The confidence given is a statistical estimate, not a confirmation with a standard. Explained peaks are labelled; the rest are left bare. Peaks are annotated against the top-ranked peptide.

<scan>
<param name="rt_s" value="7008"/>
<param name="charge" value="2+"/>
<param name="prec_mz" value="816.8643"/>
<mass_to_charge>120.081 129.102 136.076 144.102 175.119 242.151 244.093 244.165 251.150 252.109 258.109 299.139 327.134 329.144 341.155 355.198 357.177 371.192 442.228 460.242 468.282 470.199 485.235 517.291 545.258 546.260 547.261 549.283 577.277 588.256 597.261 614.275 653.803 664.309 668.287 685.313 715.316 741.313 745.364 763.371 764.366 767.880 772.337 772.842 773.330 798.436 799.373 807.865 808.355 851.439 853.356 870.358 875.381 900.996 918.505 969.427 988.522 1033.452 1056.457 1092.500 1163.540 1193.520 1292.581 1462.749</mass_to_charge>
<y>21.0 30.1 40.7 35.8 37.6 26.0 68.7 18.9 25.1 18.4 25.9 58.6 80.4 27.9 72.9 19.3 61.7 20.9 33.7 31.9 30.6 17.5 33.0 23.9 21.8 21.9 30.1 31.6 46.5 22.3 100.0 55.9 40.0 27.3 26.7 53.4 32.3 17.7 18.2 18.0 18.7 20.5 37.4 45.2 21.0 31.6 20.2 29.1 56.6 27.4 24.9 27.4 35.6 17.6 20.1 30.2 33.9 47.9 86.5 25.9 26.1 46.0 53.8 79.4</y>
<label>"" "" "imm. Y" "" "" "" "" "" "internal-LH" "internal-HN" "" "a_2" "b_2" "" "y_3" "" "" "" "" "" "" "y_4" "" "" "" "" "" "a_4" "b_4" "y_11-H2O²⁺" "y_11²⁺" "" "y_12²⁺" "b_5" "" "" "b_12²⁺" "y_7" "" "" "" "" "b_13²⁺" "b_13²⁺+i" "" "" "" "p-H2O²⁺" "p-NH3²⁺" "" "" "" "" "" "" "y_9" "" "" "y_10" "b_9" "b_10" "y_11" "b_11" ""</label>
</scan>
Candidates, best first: {"YYLHSLDEAAEHNA": 0.90}
Modified residues: none | Chemical formula: C72H101N19O25 | Monoisotopic mass: 1631.7216 Da | Error: -4.6 ppm | Matched intensity: 47% | Precursor neutral mass: 1631.714 Da | Peptide ends: one end was not made by the enzyme | Residues whose order the peaks leave open: L6-D7, E8-A9

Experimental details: Digested with trypsin. Mass spectrometer Q Exactive, fragmentation HCD.